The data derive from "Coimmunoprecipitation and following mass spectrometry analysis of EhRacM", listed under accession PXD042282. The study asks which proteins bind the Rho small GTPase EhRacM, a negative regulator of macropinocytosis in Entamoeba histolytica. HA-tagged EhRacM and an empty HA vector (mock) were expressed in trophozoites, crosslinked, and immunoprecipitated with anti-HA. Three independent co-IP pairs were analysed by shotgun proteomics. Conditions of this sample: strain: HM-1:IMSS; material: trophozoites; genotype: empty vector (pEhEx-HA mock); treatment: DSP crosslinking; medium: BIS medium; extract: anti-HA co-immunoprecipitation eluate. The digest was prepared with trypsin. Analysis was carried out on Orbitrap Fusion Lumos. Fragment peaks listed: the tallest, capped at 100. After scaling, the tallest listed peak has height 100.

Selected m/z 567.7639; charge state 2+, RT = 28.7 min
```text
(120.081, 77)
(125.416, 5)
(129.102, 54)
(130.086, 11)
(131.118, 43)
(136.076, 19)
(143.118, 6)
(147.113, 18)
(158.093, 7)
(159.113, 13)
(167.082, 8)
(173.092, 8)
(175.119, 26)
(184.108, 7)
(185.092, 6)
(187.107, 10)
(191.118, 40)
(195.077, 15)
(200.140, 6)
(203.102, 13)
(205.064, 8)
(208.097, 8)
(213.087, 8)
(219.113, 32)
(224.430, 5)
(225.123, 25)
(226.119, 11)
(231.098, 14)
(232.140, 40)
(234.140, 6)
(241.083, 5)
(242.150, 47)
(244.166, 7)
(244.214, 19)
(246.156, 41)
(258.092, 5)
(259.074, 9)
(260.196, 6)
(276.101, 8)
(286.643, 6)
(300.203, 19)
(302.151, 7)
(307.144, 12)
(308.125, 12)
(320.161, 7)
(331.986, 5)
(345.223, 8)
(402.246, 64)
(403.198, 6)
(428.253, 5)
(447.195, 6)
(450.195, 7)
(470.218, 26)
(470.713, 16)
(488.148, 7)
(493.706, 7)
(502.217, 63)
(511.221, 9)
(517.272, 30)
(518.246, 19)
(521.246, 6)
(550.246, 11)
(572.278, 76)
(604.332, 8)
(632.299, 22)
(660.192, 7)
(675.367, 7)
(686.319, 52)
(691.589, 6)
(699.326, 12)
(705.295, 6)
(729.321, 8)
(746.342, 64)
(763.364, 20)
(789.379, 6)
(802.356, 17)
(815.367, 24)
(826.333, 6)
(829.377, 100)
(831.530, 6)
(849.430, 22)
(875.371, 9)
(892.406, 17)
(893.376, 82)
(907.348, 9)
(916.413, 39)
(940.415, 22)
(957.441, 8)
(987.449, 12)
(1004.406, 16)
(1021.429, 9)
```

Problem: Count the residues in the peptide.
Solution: Number of residues: 10.

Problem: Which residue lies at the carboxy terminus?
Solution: R, arginine.

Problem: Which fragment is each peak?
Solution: {"Imm-F": 120.081, "y1-NH3+": 158.093, "y1+": 175.119, "a2+": 191.118, "b2+": 219.113, "y2+": 246.156, "y5++": 286.643, "b3-H2O+": 302.151, "b3+": 320.161, "y8-NH3++": 450.195, "y5+": 572.278, "y6+": 686.319, "y7+": 815.367, "y8+": 916.413, "y9+": 987.449}

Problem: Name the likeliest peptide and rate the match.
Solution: FATENPNDAR (prob. 99%)